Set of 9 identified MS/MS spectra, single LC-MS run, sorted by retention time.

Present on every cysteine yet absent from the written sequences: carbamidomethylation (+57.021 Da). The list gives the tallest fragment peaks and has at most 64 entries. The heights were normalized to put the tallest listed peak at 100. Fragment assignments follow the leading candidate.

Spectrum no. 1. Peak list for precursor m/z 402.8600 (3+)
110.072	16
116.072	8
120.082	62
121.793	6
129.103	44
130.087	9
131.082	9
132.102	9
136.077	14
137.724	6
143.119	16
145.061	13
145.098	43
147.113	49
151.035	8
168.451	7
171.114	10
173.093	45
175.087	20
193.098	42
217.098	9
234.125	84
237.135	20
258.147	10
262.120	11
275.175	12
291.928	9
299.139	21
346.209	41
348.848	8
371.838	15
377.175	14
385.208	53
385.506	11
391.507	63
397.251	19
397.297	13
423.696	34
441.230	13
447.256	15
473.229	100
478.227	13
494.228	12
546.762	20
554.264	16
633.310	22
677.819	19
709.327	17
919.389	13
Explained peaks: 147.113 [y1 +K]; 275.175 [y2 +Q]; 346.209 [y3 +A]; 447.256 [y4 +T]; 709.327 [y6 +M(+15.99)D]; 423.696 [y7(2+) +H]; 473.229 [y8(2+) +V]; 546.762 [y9(2+) +F]; 262.120 [b2 +NF]; 129.103 [y1-H2O]; 130.087 [y1-NH3]; 258.147 [y2-NH3]; 441.230 [y8-CH4SO(2+)]; 234.125 [a2]; 145.098 [int TA-CO]; 173.093 [int TA]; 237.135 [int VH]; 110.072 [imm(H)]; 120.082 [imm(F)]
Match: NFVHM(+15.99)DTAQK
Confidence in the match: 99%

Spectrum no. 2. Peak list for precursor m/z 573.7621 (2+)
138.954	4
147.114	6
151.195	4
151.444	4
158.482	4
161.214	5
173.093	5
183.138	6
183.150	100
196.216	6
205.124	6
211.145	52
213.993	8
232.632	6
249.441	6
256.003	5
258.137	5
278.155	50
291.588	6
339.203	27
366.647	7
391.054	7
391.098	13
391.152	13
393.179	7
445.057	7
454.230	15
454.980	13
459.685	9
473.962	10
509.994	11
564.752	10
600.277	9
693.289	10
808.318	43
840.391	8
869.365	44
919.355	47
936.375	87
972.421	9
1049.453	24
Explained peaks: 147.114 [y1 +K]; 278.155 [y2 +M]; 393.179 [y3 +D]; 693.289 [y6 +GNE]; 808.318 [y7 +D]; 936.375 [y8 +Q]; 1049.453 [y9 +I]; 211.145 [b2 +PI]; 339.203 [b3 +Q]; 454.230 [b4 +D]; 869.365 [b8]; 919.355 [y8-NH3]; 459.685 [y8-H2O(2+)]; 183.150 [a2]; 564.752 [precursor-H2O(2+)]
Match: PIQDGNEDMK
Confidence in the match: 99%

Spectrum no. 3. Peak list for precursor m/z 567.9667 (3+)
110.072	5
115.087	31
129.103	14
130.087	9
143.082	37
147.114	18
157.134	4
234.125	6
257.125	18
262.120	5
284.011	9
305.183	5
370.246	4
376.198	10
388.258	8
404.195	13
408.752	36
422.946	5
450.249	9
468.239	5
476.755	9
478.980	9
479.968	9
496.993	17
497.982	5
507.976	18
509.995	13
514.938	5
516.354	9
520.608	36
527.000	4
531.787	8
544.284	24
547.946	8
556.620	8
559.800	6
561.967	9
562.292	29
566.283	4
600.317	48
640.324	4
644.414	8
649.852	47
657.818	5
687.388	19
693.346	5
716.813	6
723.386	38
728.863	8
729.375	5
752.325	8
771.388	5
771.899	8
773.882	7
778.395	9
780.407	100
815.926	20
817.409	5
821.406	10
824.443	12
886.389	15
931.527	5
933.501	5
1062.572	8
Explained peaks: 388.258 [y3 +KLQ]; 516.354 [y4 +K]; 644.414 [y5 +Q]; 408.752 [y7(2+) +TA]; 931.527 [y8 +D]; 1062.572 [y9 +M]; 531.787 [y9(2+)]; 600.317 [y10(2+) +H]; 649.852 [y11(2+) +V]; 723.386 [y12(2+) +F]; 780.407 [y13(2+) +N]; 520.608 [y13(3+)]; 815.926 [y14(2+) +A]; 544.284 [y14(3+)]; 143.082 [b2 +AA]; 257.125 [b3 +N]; 404.195 [b4 +F]; 640.324 [b6 +VH]; 886.389 [b8 +MD]; 657.818 [b12(2+)]; 370.246 [y3-H2O]; 771.899 [y13-NH3(2+)]; 115.087 [a2]; 376.198 [a4]; 561.967 [precursor-H2O(3+)]; 562.292 [precursor-NH3(3+)]; 234.125 [int NF-CO]; 262.120 [int NF]; 110.072 [imm(H)]
Match: AANFVHMDTAQKKLQ
Confidence in the match: 99%
Looks chimeric with: ALQHPWVTGK [z=2] - 147.114 [y1]; 305.183 [y3]; 450.249 [b4]; 687.388 [y6]; 824.443 [y7]; 933.501 [b8]

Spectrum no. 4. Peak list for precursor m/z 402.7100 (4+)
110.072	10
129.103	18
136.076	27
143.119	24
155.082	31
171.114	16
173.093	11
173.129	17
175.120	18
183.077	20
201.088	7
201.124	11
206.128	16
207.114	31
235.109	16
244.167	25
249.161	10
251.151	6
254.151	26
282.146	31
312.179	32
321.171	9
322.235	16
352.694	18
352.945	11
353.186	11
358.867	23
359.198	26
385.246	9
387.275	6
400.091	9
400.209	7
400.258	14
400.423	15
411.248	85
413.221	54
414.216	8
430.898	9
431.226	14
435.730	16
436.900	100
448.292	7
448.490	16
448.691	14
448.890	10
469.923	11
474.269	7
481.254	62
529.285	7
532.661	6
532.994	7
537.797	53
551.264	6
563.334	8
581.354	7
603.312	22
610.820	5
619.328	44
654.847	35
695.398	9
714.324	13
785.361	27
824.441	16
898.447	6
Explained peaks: 175.120 [y1 +R]; 312.179 [y2 +H]; 411.248 [y3 +V]; 206.128 [y3(2+)]; 581.354 [y5 +GI]; 695.398 [y6 +N]; 824.441 [y7 +E]; 481.254 [y8(2+) +H]; 321.171 [y8(3+)]; 537.797 [y9(2+) +L]; 358.867 [y9(3+)]; 619.328 [y10(2+) +Y]; 413.221 [y10(3+)]; 654.847 [y11(2+) +A]; 436.900 [y11(3+)]; 469.923 [y12(3+) +V]; 352.694 [y12(4+)]; 201.088 [b2 +EA]; 529.285 [y9-NH3(2+)]; 610.820 [y10-NH3(2+)]; 183.077 [b2-H2O]; 282.146 [b3-H2O]; 353.186 [b4-H2O]; 173.093 [a2]; 143.119 [int AV-CO]; 171.114 [int AV]; 207.114 [int AY-CO]; 235.109 [int AY]; 251.151 [int LH]; 414.216 [int YLH]; 110.072 [imm(H)]; 136.076 [imm(Y)]; 352.945 [y12(4+) 13C]; 359.198 [y9(3+) 13C]
Match: EAVAYLHENGIVHR
Confidence in the match: 90%

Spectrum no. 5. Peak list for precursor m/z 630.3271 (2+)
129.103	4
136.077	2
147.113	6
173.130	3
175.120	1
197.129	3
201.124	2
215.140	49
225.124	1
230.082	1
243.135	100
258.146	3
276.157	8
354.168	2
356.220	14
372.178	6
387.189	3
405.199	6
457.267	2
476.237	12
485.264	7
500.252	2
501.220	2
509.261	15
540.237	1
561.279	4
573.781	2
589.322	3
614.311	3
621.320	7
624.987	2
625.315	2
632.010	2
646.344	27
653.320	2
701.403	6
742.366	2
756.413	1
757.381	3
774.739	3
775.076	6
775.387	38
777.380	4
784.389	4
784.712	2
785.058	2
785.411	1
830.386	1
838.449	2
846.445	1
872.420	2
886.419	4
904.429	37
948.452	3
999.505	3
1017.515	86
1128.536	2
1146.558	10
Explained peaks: 147.113 [y1 +K]; 276.157 [y2 +E]; 405.199 [y3 +E]; 476.237 [y4 +A]; 589.322 [y5 +L]; 646.344 [y6 +G]; 775.387 [y7 +E]; 904.429 [y8 +E]; 1017.515 [y9 +L]; 509.261 [y9(2+)]; 1146.558 [y10 +E]; 573.781 [y10(2+)]; 243.135 [b2 +LE]; 356.220 [b3 +L]; 485.264 [b4 +E]; 614.311 [b5 +E]; 129.103 [y1-H2O]; 258.146 [y2-H2O]; 387.189 [y3-H2O]; 757.381 [y7-H2O]; 886.419 [y8-H2O]; 999.505 [y9-H2O]; 500.252 [y9-H2O(2+)]; 225.124 [b2-H2O]; 653.320 [b6-H2O]; 215.140 [a2]; 457.267 [a4]; 621.320 [precursor-H2O(2+)]; 354.168 [int ELE-H2O]; 372.178 [int ELE]; 501.220 [int ELEE]
Match: LELEEGLAEEK
Confidence in the match: 99%

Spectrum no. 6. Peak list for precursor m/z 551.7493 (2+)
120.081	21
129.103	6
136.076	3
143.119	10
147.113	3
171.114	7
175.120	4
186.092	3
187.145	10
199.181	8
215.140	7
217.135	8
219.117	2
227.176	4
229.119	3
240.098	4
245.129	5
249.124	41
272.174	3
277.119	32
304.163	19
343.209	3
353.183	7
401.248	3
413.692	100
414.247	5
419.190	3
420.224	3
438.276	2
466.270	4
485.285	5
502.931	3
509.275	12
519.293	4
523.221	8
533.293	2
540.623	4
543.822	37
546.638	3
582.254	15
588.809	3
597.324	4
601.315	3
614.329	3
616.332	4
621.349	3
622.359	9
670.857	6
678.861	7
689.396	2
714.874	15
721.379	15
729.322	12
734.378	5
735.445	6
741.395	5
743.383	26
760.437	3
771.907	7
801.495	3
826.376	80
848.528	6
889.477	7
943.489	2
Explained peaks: 175.120 [y1 +R]; 304.163 [y2 +E]; 419.190 [y3 +D]; 582.254 [y4 +Y]; 729.322 [y5 +F]; 826.376 [y6 +P]; 413.692 [y6(2+)]; 277.119 [b2 +FE]; 249.124 [a2]; 217.135 [int PF-CO]; 245.129 [int PF]; 523.221 [int PFYD]; 120.081 [imm(F)]; 136.076 [imm(Y)]
Match: FEPFYDER
Confidence in the match: 99%

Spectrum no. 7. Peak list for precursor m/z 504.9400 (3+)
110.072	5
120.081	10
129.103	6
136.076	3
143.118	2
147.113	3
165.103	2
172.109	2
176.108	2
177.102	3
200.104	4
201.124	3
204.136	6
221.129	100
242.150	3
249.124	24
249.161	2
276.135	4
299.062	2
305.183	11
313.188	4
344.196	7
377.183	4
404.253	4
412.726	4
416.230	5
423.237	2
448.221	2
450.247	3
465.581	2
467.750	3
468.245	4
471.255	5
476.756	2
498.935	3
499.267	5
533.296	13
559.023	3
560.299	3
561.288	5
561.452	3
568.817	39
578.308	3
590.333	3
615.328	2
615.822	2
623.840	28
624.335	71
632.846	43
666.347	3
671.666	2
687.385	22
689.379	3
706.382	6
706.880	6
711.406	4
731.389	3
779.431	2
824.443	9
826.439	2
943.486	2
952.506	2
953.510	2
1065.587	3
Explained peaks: 147.113 [y1 +K]; 204.136 [y2 +G]; 305.183 [y3 +T]; 404.253 [y4 +V]; 590.333 [y5 +W]; 687.385 [y6 +P]; 344.196 [y6(2+)]; 824.443 [y7 +H]; 412.726 [y7(2+)]; 952.506 [y8 +Q]; 476.756 [y8(2+)]; 1065.587 [y9 +L]; 533.296 [y9(2+)]; 568.817 [y10(2+) +A]; 632.846 [y11(2+) +Q]; 706.382 [y12(2+) +F]; 471.255 [y12(3+)]; 249.124 [b2 +TF]; 377.183 [b3 +Q]; 448.221 [b4 +A]; 129.103 [y1-H2O]; 467.750 [y8-H2O(2+)]; 468.245 [y8-NH3(2+)]; 560.299 [y10-NH3(2+)]; 623.840 [y11-H2O(2+)]; 624.335 [y11-NH3(2+)]; 221.129 [a2]; 498.935 [precursor-H2O(3+)]; 499.267 [precursor-NH3(3+)]; 172.109 [int QA-CO]; 200.104 [int QA]; 201.124 [int VT]; 242.150 [int LQ]; 276.135 [int FQ]; 313.188 [int QAL]; 450.247 [int ALQH]; 110.072 [imm(H)]; 120.081 [imm(F)]; 706.880 [y12(2+) 13C]; 953.510 [y8 13C]
Match: TFQALQHPWVTGK
Confidence in the match: 99%

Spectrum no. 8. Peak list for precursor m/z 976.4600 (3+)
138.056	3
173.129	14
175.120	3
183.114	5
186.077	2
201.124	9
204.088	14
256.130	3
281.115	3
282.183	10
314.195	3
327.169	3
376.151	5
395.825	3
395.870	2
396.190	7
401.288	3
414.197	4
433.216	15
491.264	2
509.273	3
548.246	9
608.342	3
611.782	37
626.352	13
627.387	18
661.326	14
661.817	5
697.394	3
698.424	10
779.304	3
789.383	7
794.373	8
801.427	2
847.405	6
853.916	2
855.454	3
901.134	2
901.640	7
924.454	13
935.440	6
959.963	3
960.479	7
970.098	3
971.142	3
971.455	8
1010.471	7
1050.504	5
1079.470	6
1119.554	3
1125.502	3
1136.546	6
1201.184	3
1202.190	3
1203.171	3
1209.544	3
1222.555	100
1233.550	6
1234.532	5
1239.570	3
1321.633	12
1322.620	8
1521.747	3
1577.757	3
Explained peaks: 175.120 [y1 +R]; 433.216 [y4 +GSN]; 548.246 [y5 +D]; 661.326 [y6 +I]; 847.405 [y7 +W]; 1010.471 [y8 +Y]; 1125.502 [y9 +D]; 1222.555 [y10 +P]; 611.782 [y10(2+)]; 1321.633 [y11 +V]; 1521.747 [y13 +SL]; 924.454 [y17(2+)]; 959.963 [y18(2+) +A]; 1234.532 [b14]; 173.129 [int VT-CO]; 183.114 [int VT-H2O]; 201.124 [int VT]; 256.130 [int PGT]; 327.169 [int SAAP]; 376.151 [int PDY]; 414.197 [int PGTAS]
Match: ASSCSSVTASAAPGTASLVPDYWIDGSNR
Confidence in the match: 90%

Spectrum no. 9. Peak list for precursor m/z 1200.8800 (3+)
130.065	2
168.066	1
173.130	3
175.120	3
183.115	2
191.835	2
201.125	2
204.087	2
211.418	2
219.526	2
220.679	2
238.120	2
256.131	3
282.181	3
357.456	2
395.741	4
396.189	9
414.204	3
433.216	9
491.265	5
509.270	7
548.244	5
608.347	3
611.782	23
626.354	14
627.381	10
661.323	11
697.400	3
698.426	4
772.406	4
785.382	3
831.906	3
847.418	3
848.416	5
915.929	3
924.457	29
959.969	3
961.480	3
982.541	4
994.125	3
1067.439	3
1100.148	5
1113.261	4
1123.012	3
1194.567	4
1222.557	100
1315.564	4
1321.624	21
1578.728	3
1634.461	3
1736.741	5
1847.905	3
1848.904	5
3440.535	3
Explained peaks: 175.120 [y1 +R]; 433.216 [y4 +GSN]; 548.244 [y5 +D]; 661.323 [y6 +I]; 847.418 [y7 +W]; 1222.557 [y10 +PDY]; 611.782 [y10(2+)]; 1321.624 [y11 +V]; 1847.905 [y17]; 924.457 [y17(2+)]; 959.969 [y18(2+) +A]; 1578.728 [y31-H2O(2+)]; 3440.535 [y34-NH3]; 173.130 [int VT-CO]; 183.115 [int VT-H2O]; 201.125 [int VT]; 238.120 [int PGT-H2O]; 256.131 [int PGT]; 414.204 [int PGTAS]; 1848.904 [y17 13C]
Match: (+42.01)-TVPSCSASSCSSVTASAAPGTASLVPDYWIDGSNR
Confidence in the match: 90%

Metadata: The specimen is from Homo sapiens. Fragmentation type: HCD.